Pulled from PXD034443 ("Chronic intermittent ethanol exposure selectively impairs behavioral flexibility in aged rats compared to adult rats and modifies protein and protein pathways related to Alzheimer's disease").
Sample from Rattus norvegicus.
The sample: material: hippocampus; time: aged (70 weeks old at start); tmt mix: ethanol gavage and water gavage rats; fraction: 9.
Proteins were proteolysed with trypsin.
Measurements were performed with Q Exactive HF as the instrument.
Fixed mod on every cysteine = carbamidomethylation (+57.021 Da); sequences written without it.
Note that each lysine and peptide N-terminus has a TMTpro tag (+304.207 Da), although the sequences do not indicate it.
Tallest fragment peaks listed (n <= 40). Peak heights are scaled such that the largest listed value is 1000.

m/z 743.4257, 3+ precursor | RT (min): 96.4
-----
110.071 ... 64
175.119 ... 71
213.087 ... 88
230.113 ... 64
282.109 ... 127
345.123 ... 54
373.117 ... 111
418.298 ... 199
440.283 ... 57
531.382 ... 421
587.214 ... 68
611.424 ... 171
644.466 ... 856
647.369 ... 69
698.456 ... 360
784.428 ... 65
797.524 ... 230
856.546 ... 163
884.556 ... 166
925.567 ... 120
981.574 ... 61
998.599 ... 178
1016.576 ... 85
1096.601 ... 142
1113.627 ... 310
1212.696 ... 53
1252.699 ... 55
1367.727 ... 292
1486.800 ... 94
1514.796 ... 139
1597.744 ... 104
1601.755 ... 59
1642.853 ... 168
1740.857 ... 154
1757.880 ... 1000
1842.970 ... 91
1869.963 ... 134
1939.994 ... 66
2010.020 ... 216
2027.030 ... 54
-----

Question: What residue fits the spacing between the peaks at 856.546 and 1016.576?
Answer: With a residue mass of 160.031, cysteine (C) with carbamidomethylation matches the gap of 160.030.

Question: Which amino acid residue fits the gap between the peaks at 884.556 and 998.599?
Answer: The difference is 114.043, which corresponds to asparagine (N), residue mass 114.043.

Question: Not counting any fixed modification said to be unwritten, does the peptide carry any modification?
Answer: None to report.

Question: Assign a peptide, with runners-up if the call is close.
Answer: LILPDCVDNSVSPIILR
Match confidence: 0.99

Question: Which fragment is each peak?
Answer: 644.47 [b(3)], 531.38 [b(2)], 698.46 [y(6)], 1113.63 [y(10)], 797.52 [y(7)], 418.30 [b(1)], 998.60 [y(9)], 611.42 [y(5)], 884.56 [y(8)], 856.55 [b(5)], 1096.60 [y(10)-NH3], 373.12 [internal-PDC], 213.09 [internal-PD], 1016.58 [b(6)], 175.12 [y(1)], 587.21 [internal-PDCVD], 981.57 [y(9)-NH3], 1212.70 [y(11)]

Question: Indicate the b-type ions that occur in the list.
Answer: b1, b2, b3, b5 and b6.

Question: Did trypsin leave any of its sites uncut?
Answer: Missed sites: 0.

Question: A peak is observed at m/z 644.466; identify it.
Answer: m/z 644.466 is due to b(3), that is, the first 3 residues (LIL), charge 1+.